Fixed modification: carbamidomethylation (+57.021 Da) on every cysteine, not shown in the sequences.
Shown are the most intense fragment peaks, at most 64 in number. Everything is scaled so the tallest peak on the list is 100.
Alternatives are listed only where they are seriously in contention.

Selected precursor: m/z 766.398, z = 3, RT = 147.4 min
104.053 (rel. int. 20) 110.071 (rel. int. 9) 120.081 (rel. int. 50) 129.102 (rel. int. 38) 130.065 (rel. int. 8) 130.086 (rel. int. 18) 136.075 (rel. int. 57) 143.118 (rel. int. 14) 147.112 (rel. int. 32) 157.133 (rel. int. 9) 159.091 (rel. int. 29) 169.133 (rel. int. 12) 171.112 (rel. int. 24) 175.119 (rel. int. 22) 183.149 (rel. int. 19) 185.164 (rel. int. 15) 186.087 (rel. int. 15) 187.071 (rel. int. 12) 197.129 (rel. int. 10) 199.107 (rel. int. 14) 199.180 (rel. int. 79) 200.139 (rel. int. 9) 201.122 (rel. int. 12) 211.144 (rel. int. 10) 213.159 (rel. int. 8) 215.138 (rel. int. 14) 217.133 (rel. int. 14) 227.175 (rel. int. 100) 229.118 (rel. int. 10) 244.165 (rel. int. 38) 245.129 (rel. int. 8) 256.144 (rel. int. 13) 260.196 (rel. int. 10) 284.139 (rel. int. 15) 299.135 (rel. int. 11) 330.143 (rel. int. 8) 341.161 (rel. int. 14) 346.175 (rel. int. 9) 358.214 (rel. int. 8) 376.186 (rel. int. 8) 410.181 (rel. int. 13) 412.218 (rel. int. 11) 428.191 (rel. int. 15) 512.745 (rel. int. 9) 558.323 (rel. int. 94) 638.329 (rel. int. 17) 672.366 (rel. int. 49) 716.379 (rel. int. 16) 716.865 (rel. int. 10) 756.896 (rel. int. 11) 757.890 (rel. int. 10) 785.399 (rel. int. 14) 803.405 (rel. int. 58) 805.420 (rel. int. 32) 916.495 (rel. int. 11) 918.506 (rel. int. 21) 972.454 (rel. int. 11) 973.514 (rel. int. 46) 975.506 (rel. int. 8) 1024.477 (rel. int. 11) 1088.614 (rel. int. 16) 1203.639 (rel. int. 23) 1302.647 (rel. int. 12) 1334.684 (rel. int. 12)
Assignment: ILMPWGSPIGSGQGLMNPSNLK
Chance of being right: 99%
Modifications: none
Molecular formula: C102H165N27O29S2
Monoisotopic mass: 2296.1708 Da
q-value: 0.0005
Precursor neutral mass: 2296.172 Da
Identified fragments: b2 (227.18), y5 (558.32), a2 (199.18), y7 (803.41), y6 (672.37), y9 (973.51), y1-18 (129.10), y1 (147.11), Imm-W (159.09), int(IG) (171.11), Imm-M (104.05), int(PI-28) (183.15), y1-17 (130.09), int(PWGSPI) (638.33), int(PW) (284.14), int(PWGS) (428.19), int(GQ) (186.09), b7 (785.40), int(PWG) (341.16), int(IG-28) (143.12), int(PW-28) (256.14), y13 (1302.65), int(PSNL) (412.22), y15(2+) (756.90), y8 (916.50), int(NPS) (299.14), int(PI) (211.14), y2 (260.20), int(LM) (245.13), b3 (358.21)

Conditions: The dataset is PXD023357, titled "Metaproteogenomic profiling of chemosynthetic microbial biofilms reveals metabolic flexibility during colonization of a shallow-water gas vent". Sample conditions: organism: microbial mat metagenome (Epsilon- and Gammaproteobacteria); material: filamentous microbial biofilm; setting: shallow-water marine gas vent, about 3 m depth; extract: total protein, Laemmli buffer and urea, in-gel trypsin digest; method: label-free nanoLC-MS/MS, C18, Q Exactive HF, data-dependent acquisition. Digestion protease: trypsin.